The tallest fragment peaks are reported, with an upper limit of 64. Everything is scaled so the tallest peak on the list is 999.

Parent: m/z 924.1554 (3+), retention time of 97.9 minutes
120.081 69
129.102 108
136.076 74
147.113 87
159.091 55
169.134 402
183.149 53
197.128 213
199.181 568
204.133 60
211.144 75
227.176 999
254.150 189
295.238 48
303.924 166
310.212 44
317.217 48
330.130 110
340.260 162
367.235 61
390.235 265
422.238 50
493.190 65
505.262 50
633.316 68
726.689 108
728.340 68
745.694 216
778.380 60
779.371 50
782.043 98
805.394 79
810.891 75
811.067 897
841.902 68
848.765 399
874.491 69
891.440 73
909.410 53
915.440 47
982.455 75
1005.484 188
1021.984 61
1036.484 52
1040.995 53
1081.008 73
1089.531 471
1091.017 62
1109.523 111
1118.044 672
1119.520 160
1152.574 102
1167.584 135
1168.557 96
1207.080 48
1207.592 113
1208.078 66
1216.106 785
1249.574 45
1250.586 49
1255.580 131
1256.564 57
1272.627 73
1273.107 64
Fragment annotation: y(1) at 147.11, y(4) at 390.24, y(5) at 505.26, y(6) at 633.32, y(8) at 874.49, y(10) at 1152.57, y(15)^2 at 891.44, y(18)^2 at 1005.48, y(19)^2 at 1041.00, y(20)^2 at 1089.53, y(21)^2 at 1118.04, y(22)^2 at 1167.58, y(23)^2 at 1216.11, y(23)^3 at 811.07, y(24)^2 at 1272.63, y(24)^3 at 848.77, b(2) at 227.18, b(3) at 340.26, y(1)-18 at 129.10, y(20)-17^2 at 1081.01, y(21)-17^2 at 1109.52, y(23)-18^2 at 1207.08, y(23)-17^2 at 1207.59, a(2) at 199.18, int PV-28 at 169.13, int LP-28 at 183.15, int PV at 197.13, int LP at 211.14, int PVG at 254.15, int LPV at 310.21, int LPVG at 367.24, int PVGPA at 422.24, Y immonium at 136.08
Interpretation: LILPVGPAGGNQMLEQYDKLQDGSVK
Est. probability: 0.99
Molecular formula: C122H200N32O39S
Calculated monoisotopic mass: 2769.4371 Da
Precursor mass error: +2.6 ppm
Bond coverage: 14 of 25
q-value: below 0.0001
Taxon: Mus musculus
Stretches of unproven order: G9-N11, Q12-Q16, Y17-D18, K19-L20, G23-V25

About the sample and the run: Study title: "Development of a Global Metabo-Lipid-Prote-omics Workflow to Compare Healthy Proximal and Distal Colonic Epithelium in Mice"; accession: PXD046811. The sample derives from Mus musculus. The sample: genotype: wild type; health: healthy. Digestion of the proteins employed trypsin. Run on Q Exactive HF-X, fragmented with HCD.